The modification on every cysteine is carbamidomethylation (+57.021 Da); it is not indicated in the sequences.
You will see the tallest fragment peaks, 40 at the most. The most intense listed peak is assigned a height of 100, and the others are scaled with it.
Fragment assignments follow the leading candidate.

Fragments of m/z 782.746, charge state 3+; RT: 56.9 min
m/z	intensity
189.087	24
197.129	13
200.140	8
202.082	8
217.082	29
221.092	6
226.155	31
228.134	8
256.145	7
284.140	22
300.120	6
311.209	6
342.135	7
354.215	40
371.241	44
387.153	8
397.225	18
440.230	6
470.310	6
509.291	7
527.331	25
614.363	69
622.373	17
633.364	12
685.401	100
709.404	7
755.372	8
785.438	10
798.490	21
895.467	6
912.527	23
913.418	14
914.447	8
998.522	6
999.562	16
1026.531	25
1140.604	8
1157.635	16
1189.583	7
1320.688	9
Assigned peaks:
371.241,y3 +PVR
470.310,y4 +V
527.331,y5 +G
614.363,y6 +S
685.401,y7 +A
798.490,y8 +L
912.527,y9 +N
999.562,y10 +S
1157.635,y12 +GT
1320.688,y13 +Y
217.082,b2 +SE
1026.531,b9
1189.583,b10 +Y
354.215,y3-NH3
1140.604,y12-NH3
300.120,b3-H2O
387.153,b4-H2O
189.087,a2
197.129,int. VP
200.140,int. NL-CO
202.082,int. SN
221.092,int. YG
226.155,int. PK
228.134,int. NL
256.145,int. PW-CO
284.140,int. PW
397.225,int. PWI
509.291,int. PKPW
622.373,int. PKPWI
785.438,int. PKPWIY
Leading candidate: SETSPKPWIYGTSNLASGVPVR (prob. 0.99)
Modifications: none | Chemical formula: C105H164N28O33 | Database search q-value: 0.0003

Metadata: Digested with trypsin. Recorded with HCD fragmentation (instrument: Q Exactive).